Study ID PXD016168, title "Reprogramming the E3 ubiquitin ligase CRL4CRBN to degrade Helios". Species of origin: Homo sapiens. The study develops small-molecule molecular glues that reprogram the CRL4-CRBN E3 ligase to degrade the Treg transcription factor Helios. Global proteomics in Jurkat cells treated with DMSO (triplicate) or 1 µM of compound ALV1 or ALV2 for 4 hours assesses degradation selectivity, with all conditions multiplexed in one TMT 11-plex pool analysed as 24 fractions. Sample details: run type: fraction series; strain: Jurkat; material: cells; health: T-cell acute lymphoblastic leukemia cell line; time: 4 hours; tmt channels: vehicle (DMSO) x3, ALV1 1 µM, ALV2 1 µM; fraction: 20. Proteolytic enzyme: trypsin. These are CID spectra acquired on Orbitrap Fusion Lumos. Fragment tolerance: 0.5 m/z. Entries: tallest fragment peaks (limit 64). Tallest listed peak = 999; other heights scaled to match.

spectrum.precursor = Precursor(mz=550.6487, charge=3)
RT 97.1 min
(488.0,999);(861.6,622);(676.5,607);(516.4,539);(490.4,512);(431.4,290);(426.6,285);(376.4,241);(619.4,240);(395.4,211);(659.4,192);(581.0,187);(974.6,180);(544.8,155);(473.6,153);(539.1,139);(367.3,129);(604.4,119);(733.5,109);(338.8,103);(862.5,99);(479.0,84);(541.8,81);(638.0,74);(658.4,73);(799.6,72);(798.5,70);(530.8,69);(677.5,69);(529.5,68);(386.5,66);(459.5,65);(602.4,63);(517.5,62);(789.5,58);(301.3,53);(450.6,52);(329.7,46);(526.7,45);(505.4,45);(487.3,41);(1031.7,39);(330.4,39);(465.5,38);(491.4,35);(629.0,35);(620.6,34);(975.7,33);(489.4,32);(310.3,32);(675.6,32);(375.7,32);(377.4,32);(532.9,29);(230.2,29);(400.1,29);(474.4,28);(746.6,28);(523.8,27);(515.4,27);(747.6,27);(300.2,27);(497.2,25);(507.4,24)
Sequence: [TMT6plex]-FQVEQIGENK[TMT6plex]
Probability: 99%
Alternatives: none close
PTMs: a TMT 6/10/11-plex tag on the N-terminus and a TMT 6/10/11-plex tag on K10; Formula: C68[13C]8H122N16[15N]2O22; Error: +3.2 ppm; Intensity explained: 76%; Backbone bonds with an ion: 8 of 9; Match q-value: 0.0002; Protein: Microtubule-actin cross-linking factor 1, isoforms 6/7 (MACF1, O94854); Taxon: Homo sapiens; Neutral mass: 1648.924 Da; Order not shown by the fragments: F1-Q2
Peak assignments:
376.4: y(1)
490.4: y(2)
619.4: y(3)
676.5: y(4)
338.8: y(4)++
789.5: y(5)
395.4: y(5)++
459.5: y(6)++
523.8: y(7)++
505.4: b(2)
604.4: b(3)
733.5: b(4)
367.3: b(4)++
861.6: b(5)
431.4: b(5)++
974.6: b(6)
488.0: b(6)++
1031.7: b(7)
516.4: b(7)++
581.0: b(8)++
602.4: y(3)-NH3
658.4: y(4)-H2O
659.4: y(4)-NH3
479.0: b(6)-H2O++
544.8: prec-H2O+++
491.4: y(2) isotope
620.6: y(3) isotope
677.5: y(4) isotope
862.5: b(5) isotope
975.7: b(6) isotope